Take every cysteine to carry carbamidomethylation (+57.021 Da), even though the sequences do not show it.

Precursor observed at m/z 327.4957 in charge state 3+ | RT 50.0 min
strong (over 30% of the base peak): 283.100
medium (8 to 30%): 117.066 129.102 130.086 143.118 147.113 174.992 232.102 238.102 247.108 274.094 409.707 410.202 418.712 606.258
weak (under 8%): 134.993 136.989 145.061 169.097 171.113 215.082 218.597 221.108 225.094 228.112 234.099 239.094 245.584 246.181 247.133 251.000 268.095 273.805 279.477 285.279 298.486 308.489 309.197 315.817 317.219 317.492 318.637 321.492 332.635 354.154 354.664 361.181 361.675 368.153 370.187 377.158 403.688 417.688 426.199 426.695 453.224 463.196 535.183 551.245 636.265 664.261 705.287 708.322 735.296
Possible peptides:
  GSPAVDVAVK, carrying a calcium ion in place of two protons (+37.947 Da) at an undetermined site [0.90]
Protein: Transthyretin (Ttr, P07309); Protein positions: 42-51; Organism: Mus musculus; Measured neutral mass: 979.465 Da
Explained peaks:
117.066 → a2
129.102 → y1-H2O
130.086 → y1-NH3
145.061 → b2
147.113 → y1
246.181 → y2
279.477 → y8+++
308.489 → y9+++
317.219 → y3
321.492 → p-H2O+++
361.181 → y7-H2O++
361.675 → y7-NH3++
370.187 → y7++
409.707 → y8-H2O++
410.202 → y8-NH3++
418.712 → y8++
453.224 → y9-H2O++
551.245 → y5-H2O
636.265 → a7
664.261 → b7
735.296 → b8

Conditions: Material from Mus musculus was analysed. Experimental condition: material: cerebrospinal fluid; time: adult. The digesting enzyme was trypsin. Acquired on Q Exactive with HCD.